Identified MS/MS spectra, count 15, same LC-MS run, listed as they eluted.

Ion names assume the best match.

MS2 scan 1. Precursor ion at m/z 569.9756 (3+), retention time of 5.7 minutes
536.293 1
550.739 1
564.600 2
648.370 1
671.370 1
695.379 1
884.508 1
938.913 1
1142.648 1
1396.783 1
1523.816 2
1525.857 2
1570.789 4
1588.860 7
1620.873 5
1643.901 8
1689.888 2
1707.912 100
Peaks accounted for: y6 = 695.379 | y13 = 1523.816 | y14 +P = 1620.873 | b8 = 884.508 | b14 = 1588.860 | b12-H2O 2+ = 671.370 | b14-H2O = 1570.789 | precursor = 1707.912
What it could be: {"SPKKKESVEKAM(ox)KTT": "90%"}
Share of listed intensity explained: 86%
Bond coverage: 5 of 14
Measured neutral mass: 1706.905 Da
Residues the ladder does not order: K3-V8, K10-T14

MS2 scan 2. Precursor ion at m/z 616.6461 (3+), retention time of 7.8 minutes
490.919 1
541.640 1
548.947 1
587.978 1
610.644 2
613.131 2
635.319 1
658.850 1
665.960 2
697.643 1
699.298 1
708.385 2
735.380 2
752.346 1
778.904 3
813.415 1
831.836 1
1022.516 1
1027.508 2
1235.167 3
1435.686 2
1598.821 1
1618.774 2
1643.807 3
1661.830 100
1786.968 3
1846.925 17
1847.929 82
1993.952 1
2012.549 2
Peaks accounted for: y6 = 635.319 | y10 = 1022.516 | y15 = 1661.830 | b14 = 1598.821 | y15-H2O = 1643.807 | precursor-H2O 3+ = 610.644 | precursor = 1847.929
What it could be: {"SVPEERQSTAKKEKGSS": "90%"}
Share of listed intensity explained: 78%
Bond coverage: 4 of 16
Measured neutral mass: 1846.916 Da
Residues the ladder does not order: S1-V2, P3-Q7, S8-K11, K12-K14, G15-S17

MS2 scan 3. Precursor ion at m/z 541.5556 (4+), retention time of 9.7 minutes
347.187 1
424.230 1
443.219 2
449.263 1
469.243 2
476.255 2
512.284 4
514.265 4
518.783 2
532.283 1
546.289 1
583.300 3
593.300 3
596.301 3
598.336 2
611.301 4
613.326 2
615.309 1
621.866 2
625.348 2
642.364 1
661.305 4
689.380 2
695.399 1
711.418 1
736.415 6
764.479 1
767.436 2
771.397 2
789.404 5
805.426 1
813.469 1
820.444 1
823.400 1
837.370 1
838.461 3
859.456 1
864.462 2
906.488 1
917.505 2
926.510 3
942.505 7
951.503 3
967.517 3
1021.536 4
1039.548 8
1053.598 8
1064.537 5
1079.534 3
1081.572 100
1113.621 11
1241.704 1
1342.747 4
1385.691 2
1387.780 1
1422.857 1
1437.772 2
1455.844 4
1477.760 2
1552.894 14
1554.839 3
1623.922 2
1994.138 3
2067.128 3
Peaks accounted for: y3 +AEK = 347.187 | y5 +AQ = 546.289 | y6 +D = 661.305 | y7 +K = 789.404 | y8 +K = 917.505 | y10 +PV = 1113.621 | y11 +K = 1241.704 | y12 +T = 1342.747 | y13 +L = 1455.844 | y14 +P = 1552.894 | y15 +A = 1623.922 | y20 3+ = 689.380 | b7 = 611.301 | y7-H2O = 771.397 | b7-H2O = 593.300 | int(KDAQ) = 443.219
What it could be: {"PAADGKAPLTKPVKKDAQAEK": "99%"}
Share of listed intensity explained: 22%
Bond coverage: 12 of 20
Measured neutral mass: 2162.193 Da
Residues the ladder does not order: A2-K6, P12-V13, A17-Q18, A19-K21

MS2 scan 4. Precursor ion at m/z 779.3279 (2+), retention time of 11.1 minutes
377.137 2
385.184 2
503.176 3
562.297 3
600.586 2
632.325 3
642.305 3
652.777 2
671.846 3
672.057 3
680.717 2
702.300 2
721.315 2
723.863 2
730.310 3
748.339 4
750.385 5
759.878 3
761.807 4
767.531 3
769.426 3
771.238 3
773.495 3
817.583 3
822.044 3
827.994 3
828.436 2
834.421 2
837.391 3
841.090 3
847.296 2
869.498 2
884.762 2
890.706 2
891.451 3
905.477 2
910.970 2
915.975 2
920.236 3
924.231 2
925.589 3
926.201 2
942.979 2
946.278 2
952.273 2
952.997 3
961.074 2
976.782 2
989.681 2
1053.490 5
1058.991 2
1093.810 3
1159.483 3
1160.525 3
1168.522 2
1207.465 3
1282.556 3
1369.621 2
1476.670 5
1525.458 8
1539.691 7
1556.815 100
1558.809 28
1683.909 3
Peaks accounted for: y5 = 562.297 | y7 +ST = 750.385 | y10 +TDS = 1053.490 | y11 +D = 1168.522 | y13 +GG = 1282.556
What it could be: {"M(ox)QGGDTDSSTLGHHV": "90%"}
Share of listed intensity explained: 6%
Bond coverage: 5 of 14
Measured neutral mass: 1556.641 Da
Residues the ladder does not order: M1-Q2, T6-S8, S9-T10, L11-V15

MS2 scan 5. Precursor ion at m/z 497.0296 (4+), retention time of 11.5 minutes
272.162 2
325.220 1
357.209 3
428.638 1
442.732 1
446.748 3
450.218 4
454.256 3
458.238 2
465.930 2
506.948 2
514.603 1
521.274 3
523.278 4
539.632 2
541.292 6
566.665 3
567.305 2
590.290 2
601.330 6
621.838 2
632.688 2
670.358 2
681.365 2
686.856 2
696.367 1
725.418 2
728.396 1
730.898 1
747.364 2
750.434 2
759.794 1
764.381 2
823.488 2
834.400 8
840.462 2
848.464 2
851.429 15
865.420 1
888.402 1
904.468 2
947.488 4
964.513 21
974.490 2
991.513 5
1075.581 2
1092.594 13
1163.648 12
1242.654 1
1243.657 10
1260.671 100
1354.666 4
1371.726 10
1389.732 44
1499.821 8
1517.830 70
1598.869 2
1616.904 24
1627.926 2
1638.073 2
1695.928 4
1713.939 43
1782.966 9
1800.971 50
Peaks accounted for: y4 = 450.218 | y5 +A = 521.274 | y7 +SR = 764.381 | y8 +S = 851.429 | y9 +I = 964.513 | y10 +K = 1092.594 | y11 +A = 1163.648 | y12 +P = 1260.671 | y13 +E = 1389.732 | y14 +K = 1517.830 | y15 +V = 1616.904 | y15 3+ = 539.632 | y16 +P = 1713.939 | y17 +S = 1800.971 | b3 +ALS = 272.162 | b7 = 725.418 | y7-NH3 = 747.364 | y8-NH3 = 834.400 | y9-NH3 = 947.488 | y10-NH3 = 1075.581 | y12-H2O = 1242.654 | y12-NH3 = 1243.657 | y12-H2O 2+ = 621.838 | y13-H2O = 1371.726 | y13-NH3 2+ = 686.856 | y14-H2O = 1499.821 | y14-H2O 2+ = 750.434 | y15-H2O = 1598.869 | y16-H2O = 1695.928 | y16-H2O 2+ = 848.464 | y17-H2O = 1782.966 | int(PVK) = 325.220 | int(VKE) = 357.209 | int(PVKE) = 454.256
What it could be: {"ALSPVKEPAKISSRATSSR": "99%"}
Share of listed intensity explained: 87%
Bond coverage: 13 of 18
Measured neutral mass: 1984.089 Da
Residues the ladder does not order: A1-L2, S13-R14, T16-R19

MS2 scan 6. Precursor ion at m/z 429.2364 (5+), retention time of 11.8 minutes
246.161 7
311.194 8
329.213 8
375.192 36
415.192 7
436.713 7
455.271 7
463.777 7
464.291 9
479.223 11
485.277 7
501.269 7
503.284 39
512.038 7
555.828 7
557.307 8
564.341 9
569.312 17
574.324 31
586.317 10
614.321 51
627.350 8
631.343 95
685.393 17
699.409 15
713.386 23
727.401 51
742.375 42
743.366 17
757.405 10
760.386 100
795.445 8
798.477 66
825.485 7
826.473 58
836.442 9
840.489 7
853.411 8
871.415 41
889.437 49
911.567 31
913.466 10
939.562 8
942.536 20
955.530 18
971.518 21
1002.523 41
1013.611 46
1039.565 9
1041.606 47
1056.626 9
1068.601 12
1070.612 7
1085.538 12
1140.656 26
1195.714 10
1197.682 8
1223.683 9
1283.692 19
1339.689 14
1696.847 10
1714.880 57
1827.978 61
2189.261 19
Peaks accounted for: y2 +AR = 246.161 | y3 +E = 375.192 | y4 +K = 503.284 | y5 +A = 574.324 | y6 +G = 631.343 | y7 +E = 760.386 | y8 +E = 889.437 | y9 +L = 1002.523 | y15 = 1714.880 | y16 +L = 1827.978 | b9 = 1041.606 | b10 +V = 1140.656 | y4-H2O = 485.277 | y5-NH3 = 557.307 | y6-NH3 = 614.321 | y7-H2O = 742.375 | y7-NH3 = 743.366 | y8-H2O = 871.415 | y8-NH3 2+ = 436.713 | y15-H2O = 1696.847 | a9 = 1013.611 | int(SKL) = 329.213 | int(REE) = 415.192
What it could be: {"VSKLAKREEVLEEGAKEAR": "99%"}
Share of listed intensity explained: 57%
Bond coverage: 11 of 18
Measured neutral mass: 2141.146 Da
Residues the ladder does not order: V1-K3, A5-E9, A18-R19

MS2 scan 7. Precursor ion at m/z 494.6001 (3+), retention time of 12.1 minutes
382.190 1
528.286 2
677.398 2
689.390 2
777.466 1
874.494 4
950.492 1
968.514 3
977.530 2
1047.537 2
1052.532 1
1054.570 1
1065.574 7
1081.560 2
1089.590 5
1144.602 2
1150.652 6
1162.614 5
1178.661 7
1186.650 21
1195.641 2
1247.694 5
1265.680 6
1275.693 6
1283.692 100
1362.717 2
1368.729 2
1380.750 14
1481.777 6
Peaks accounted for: y7 = 689.390 | y9 +GK = 874.494 | y11 +SQ = 1089.590 | y12 +P = 1186.650 | y13 +P = 1283.692 | y14 +P = 1380.750 | y13-H2O = 1265.680 | y14-H2O = 1362.717 | precursor = 1481.777
What it could be: {"TPPPSQGKGRGLSLS": "90%"}
Share of listed intensity explained: 73%
Bond coverage: 6 of 14
Measured neutral mass: 1480.778 Da
Residues the ladder does not order: S5-Q6, G7-K8, G9-S15

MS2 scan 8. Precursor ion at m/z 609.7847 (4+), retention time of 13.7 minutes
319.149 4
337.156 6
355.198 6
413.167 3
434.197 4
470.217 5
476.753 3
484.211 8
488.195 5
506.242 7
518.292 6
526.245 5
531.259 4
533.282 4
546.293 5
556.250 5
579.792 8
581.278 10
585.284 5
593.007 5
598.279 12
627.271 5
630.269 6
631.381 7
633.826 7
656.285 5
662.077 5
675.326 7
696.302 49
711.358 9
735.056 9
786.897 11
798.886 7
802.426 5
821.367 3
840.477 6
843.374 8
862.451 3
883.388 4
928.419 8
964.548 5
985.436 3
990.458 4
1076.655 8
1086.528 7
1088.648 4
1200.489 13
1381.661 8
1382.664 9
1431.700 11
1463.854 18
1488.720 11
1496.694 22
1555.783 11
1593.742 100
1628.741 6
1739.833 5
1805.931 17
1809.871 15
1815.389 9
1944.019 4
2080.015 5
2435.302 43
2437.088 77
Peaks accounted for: y4 = 413.167 | y5 +A = 484.211 | y7 +KV = 711.358 | y12 2+ = 633.826 | y13 +D = 1381.661 | y14 +D = 1496.694 | y15 +P = 1593.742 | y17 2+ +DF = 928.419 | b3 +HAQ = 337.156 | b5 +PF = 581.278 | b6 +D = 696.302 | b7 +F = 843.374 | b18 3+ = 675.326 | b3-H2O = 319.149 | y13 isotope = 1382.664
What it could be: {"HAQPFDFPDDNQNAKKVAAGHE": "90%"}
Share of listed intensity explained: 37%
Bond coverage: 10 of 21
Measured neutral mass: 2435.110 Da
Residues the ladder does not order: H1-Q3, P4-F5, N11-K15, K16-V17, A19-E22

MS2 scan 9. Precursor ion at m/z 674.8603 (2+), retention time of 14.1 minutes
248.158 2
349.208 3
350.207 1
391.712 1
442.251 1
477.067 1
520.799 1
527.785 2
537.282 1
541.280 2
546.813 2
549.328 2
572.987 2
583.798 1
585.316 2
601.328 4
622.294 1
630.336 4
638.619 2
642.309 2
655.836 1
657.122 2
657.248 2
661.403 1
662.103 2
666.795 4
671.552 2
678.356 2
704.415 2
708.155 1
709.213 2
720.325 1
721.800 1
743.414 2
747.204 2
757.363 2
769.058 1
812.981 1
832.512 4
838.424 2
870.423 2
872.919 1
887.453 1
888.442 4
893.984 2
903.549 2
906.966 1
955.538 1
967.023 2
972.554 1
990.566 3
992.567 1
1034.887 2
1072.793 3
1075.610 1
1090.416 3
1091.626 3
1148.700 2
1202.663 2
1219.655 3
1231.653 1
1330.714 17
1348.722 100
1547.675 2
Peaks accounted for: y2 +TK = 248.158 | y3 +T = 349.208 | y6 +ELI = 704.415 | y7 +K = 832.512 | y8 +A = 903.549 | y9 +S = 990.566 | y10 +T = 1091.626 | y11 +Q = 1219.655 | b8 = 887.453 | y9-H2O = 972.554 | y11-H2O 2+ = 601.328 | b8-NH3 = 870.423 | precursor = 1348.722 | y3 isotope = 350.207
What it could be: {"EQTSAKELITTK": "90%"}
Share of listed intensity explained: 55%
Bond coverage: 9 of 11
Measured neutral mass: 1347.706 Da
Residues the ladder does not order: E7-L8, T11-K12

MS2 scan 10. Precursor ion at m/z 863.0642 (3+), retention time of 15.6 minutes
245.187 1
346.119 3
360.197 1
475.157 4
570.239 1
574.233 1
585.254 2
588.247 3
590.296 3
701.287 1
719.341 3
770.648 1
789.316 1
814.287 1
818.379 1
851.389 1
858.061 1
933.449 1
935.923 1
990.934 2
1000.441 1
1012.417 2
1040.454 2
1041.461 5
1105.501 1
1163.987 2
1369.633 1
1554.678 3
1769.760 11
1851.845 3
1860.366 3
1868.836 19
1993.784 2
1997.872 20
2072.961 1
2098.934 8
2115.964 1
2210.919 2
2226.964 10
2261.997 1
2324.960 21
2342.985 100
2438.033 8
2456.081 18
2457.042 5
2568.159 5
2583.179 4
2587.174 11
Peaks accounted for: y2 +LI = 245.187 | y5 +TED = 590.296 | y6 +E = 719.341 | b9 = 1040.454 | b10 2+ +E = 585.254 | b13 +DNR = 1554.678 | b15 +SQ = 1769.760 | b16 +V = 1868.836 | b17 +E = 1997.872 | b18 +T = 2098.934 | b20 +ED = 2342.985 | b21 +L = 2456.081 | b17-NH3 2+ = 990.934 | b18-NH3 2+ = 1041.461 | b19-NH3 = 2210.919 | b19-H2O 2+ = 1105.501 | b20-H2O = 2324.960 | b21-H2O = 2438.033 | precursor = 2587.174 | int(TED) = 346.119 | int(ETED) = 475.157
What it could be: {"QTKGSYM(ox)EVEDNRSQVETEDLI": "90%"}
Share of listed intensity explained: 81%
Bond coverage: 9 of 21
Measured neutral mass: 2586.171 Da
Residues the ladder does not order: Q1-V9, D11-R13, S14-Q15, E19-D20

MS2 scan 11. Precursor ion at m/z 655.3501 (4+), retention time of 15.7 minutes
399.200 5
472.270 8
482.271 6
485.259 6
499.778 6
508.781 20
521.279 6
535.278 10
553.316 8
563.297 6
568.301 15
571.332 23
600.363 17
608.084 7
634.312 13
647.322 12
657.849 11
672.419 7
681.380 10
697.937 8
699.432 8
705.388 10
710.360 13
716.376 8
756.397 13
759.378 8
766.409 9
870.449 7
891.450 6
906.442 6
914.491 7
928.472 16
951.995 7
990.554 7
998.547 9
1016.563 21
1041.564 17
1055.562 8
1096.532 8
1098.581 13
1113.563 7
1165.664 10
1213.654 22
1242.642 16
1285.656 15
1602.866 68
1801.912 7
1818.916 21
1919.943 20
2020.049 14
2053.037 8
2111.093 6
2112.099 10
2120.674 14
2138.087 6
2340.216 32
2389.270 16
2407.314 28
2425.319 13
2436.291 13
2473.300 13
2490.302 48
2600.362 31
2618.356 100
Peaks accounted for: y8 = 990.554 | y14 = 1602.866 | y16 +SE = 1818.916 | y17 +T = 1919.943 | y19 3+ +KV = 716.376 | y20 3+ +E = 759.378 | y21 +L = 2389.270 | y22 +T = 2490.302 | b4 = 472.270 | b5 +K = 600.363 | b6 +V = 699.432 | b9 +TSE = 1016.563 | b9 2+ = 508.781 | b11 +PE = 1242.642 | b21 = 2340.216 | y16-NH3 = 1801.912 | y17-NH3 2+ = 951.995 | y22-NH3 = 2473.300 | b9-H2O = 998.547 | b9-H2O 2+ = 499.778 | b16-NH3 2+ = 870.449 | b19-NH3 = 2138.087 | b22-NH3 = 2436.291 | precursor = 2618.356
What it could be: {"KTLEKVTSEPEAVSEKREIQGLF": "99%"}
Share of listed intensity explained: 52%
Bond coverage: 11 of 22
Measured neutral mass: 2617.371 Da
Residues the ladder does not order: S8-E9, P10-E11, A12-E15, K16-G21, L22-F23

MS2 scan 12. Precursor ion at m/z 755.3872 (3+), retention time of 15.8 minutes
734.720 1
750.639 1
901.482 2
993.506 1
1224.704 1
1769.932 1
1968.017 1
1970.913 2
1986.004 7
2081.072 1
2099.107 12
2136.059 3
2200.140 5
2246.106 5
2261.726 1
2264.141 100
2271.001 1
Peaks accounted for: y19 = 2136.059 | b8 = 901.482 | b11 +PLL = 1224.704 | b16 = 1769.932 | b18 +SE = 1986.004 | b18 2+ = 993.506 | b19 +L = 2099.107 | b18-H2O = 1968.017 | b19-H2O = 2081.072 | precursor = 2264.141
What it could be: {"KGPVTFRDPLLKQSSDSELM(ox)": "90%"}
Share of listed intensity explained: 89%
Bond coverage: 6 of 19
Measured neutral mass: 2263.140 Da
Residues the ladder does not order: G2-D8, P9-L11, K12-D16, S17-E18

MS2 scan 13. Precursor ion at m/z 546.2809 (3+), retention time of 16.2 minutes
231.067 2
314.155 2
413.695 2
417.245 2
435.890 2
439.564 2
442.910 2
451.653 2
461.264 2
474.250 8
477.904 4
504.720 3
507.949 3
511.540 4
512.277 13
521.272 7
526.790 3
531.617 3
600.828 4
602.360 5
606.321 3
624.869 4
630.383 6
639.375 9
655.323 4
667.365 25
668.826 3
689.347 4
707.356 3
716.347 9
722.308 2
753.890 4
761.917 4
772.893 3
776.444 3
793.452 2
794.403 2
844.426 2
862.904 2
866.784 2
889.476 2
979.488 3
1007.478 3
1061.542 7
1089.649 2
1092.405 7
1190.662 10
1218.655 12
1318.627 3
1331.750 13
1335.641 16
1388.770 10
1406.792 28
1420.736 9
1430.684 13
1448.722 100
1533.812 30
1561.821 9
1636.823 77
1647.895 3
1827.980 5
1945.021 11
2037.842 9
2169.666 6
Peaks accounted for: y6 = 630.383 | y7 +Y = 793.452 | y8 2+ +K = 461.264 | y11 2+ +SLR = 639.375 | y12 +E = 1406.792 | y13 3+ +D = 507.949 | b2 +DD = 231.067 | b6 = 716.347 | b7 +K = 844.426 | b8 +Y = 1007.478 | b11 +KEA = 1335.641 | b12 +L = 1448.722 | b13 +L = 1561.821 | y7-NH3 = 776.444 | y12-H2O = 1388.770 | b7-H2O 2+ = 413.695 | b11-NH3 = 1318.627 | b12-H2O = 1430.684 | b13-NH3 2+ = 772.893 | a8 = 979.488 | a12 = 1420.736 | a13 = 1533.812
What it could be: {"DDESLRKYKEALLG": "99%"}
Share of listed intensity explained: 48%
Bond coverage: 9 of 13
Measured neutral mass: 1635.821 Da
Residues the ladder does not order: S4-R6, K9-A11

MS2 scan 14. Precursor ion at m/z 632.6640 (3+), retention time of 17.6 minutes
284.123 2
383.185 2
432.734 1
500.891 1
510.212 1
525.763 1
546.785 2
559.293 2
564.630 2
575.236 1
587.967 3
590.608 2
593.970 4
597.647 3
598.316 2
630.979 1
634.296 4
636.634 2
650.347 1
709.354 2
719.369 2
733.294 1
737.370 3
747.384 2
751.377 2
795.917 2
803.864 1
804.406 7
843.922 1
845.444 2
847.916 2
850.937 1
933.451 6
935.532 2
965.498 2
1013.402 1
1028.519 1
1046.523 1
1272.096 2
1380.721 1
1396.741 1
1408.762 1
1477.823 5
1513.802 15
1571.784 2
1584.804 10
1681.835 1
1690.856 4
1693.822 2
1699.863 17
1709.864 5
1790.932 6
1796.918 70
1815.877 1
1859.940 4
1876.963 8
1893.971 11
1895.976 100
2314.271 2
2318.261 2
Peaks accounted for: y6 = 634.296 | y7 +L = 747.384 | y8 +G = 804.406 | y9 +E = 933.451 | y10 +I = 1046.523 | y14 = 1513.802 | y15 +A = 1584.804 | y16 +D = 1699.863 | y17 +P = 1796.918 | b4 = 383.185 | b7 +PEK = 737.370 | b10 2+ +LIE = 546.785 | b14 = 1477.823 | b16 2+ +PD = 845.444 | b17 +T = 1790.932 | y10-H2O = 1028.519 | y16-H2O = 1681.835 | b7-H2O = 719.369 | precursor = 1895.976 | int(PDA) = 284.123 | int(PDAPE) = 510.212
What it could be: {"VPDAPEKLIEGLKSPDTS": "99%"}
Share of listed intensity explained: 74%
Bond coverage: 13 of 17
Measured neutral mass: 1894.970 Da
Residues the ladder does not order: P5-K7, K13-S14, P15-D16

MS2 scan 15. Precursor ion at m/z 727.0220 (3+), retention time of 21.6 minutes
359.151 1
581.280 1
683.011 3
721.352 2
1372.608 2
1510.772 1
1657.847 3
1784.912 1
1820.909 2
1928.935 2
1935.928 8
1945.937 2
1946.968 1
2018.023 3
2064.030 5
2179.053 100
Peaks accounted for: y5 = 581.280 | y13 = 1510.772 | y14 +F = 1657.847 | y15 +Y = 1820.909 | y16 +D = 1935.928 | y17 +K = 2064.030 | b3 +DKD = 359.151 | b11 = 1372.608 | b16 = 1946.968 | b16-H2O = 1928.935 | precursor-NH3 3+ = 721.352 | precursor = 2179.053
What it could be: {"DKDYFLFRDGDILGKYVD": "90%"}
Share of listed intensity explained: 93%
Bond coverage: 8 of 17
Measured neutral mass: 2178.044 Da
Residues the ladder does not order: L6-D11, G14-Y16, V17-D18

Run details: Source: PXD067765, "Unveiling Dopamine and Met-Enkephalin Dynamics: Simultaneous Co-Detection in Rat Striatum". Organism: Rattus norvegicus. Conditions of this sample: material: striatal slice releasate; extract: C18 microbead capture. Protease digestion: not performed. The instrument used was timsTOF Pro 2.